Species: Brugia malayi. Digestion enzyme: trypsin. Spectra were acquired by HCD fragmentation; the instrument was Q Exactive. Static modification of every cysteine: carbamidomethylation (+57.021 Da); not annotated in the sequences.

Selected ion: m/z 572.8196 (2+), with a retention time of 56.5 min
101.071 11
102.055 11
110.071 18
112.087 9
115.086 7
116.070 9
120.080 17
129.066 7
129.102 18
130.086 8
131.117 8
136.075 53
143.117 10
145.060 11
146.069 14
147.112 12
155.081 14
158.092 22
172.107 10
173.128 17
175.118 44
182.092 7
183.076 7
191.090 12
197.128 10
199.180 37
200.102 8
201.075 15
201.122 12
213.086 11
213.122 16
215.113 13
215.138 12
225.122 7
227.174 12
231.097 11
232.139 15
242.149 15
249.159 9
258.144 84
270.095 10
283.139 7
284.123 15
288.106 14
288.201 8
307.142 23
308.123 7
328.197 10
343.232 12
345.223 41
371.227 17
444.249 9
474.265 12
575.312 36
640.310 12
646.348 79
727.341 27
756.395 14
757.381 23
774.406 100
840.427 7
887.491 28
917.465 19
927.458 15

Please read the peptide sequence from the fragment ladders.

The precursor appears at m/z 572.8196 with charge 2+; its neutral mass is 1143.625 Da.

Reading the y ions from the C-terminus, with water plus a proton (19.018) as the start:
y1 175.118: +156.100 = R
y2 232.139: +57.021 = G
y3 345.223: +113.084 = L/I
y4 474.265: +129.042 = E
y5 575.312: +101.047 = T
y6 646.348: +71.036 = A
y7 774.406: +128.058 = Q
y8 887.491: +113.085 = L/I
Last y ion to MH+: 257.14 = a gap (could be E + K, or R + T, in either order)

b-ion ladder, read starting at the N-terminus, from a single proton (1.007):
b2 145.060: +144.053 = a gap (could be G + S, in either order)
b3 258.144: +113.084 = L/I
b4 371.227: +113.083 = L/I

Sequence with mass gaps: <144.053>LLQATELGR. Leu and Ile weigh the same, so both are written L.

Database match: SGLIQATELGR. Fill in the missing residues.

SG weighs 144.053, for the gap of 144.053.
Whole peptide: calculated 1143.625 Da, measured 1143.625.

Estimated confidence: 99%
Peak annotations:
175.12,y1
232.14,y2
345.22,y3
474.27,y4
575.31,y5
646.35,y6
774.41,y7
887.49,y8
444.25,y8++
145.06,b2
258.14,b3
371.23,b4
158.09,y1-NH3
215.11,y2-NH3
328.20,y3-NH3
756.40,y7-H2O
757.38,y7-NH3
343.23,a4
172.11,QA-CO internal
199.18,LI-CO internal
200.10,QA internal
213.09,TE-H2O internal
227.17,LI internal
231.10,TE internal
242.15,IQ internal
101.07,Q immonium
102.06,E immonium
112.09,R-NH3 immonium